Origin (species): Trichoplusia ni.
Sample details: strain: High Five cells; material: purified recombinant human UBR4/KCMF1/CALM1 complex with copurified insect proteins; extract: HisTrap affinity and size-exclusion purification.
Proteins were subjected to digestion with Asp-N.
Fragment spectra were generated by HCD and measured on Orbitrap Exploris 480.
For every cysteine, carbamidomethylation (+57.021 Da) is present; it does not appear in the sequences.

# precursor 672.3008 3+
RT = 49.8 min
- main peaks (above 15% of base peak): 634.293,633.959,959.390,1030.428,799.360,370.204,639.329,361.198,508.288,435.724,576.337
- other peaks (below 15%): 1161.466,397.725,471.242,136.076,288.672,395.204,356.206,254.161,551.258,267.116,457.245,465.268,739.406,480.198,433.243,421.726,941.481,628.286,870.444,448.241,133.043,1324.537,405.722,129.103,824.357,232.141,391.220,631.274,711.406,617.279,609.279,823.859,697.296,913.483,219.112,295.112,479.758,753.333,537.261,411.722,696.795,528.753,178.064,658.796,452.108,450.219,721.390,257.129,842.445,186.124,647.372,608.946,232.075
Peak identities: 232.141 [y2 +RG] | 395.204 [y3 +Y] | 508.288 [y4 +L] | 639.329 [y5 +M] | 799.360 [y6 +C] | 959.390 [y7 +C] | 480.198 [y7 2+] | 1030.428 [y8 +A] | 1161.466 [y9 +M] | 1324.537 [y10 +Y] | 823.859 [y13 2+ +HGK] | 633.959 [y15 3+ +PR] | 528.753 [b9 2+] | 391.220 [internal-PRH] | 448.241 [internal-PRHG] | 452.108 [internal-CCM] | 576.337 [internal-PRHGK] | 133.043 [imm(C(cam))] | 136.076 [imm(Y)] | 634.293 [y15 3+ M+1] | 824.357 [y13 2+ M+1]
Peptide: DPRHGKYMACCMLYRG, probability 99%
PTMs: only the fixed ones
Chemical formula: C84H131N27O23S4
Precursor mass error: +0.6 ppm
Share of listed intensity explained: 63%
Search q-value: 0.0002
Residues whose order the peaks leave open: P2-R3, H4-K6, R15-G16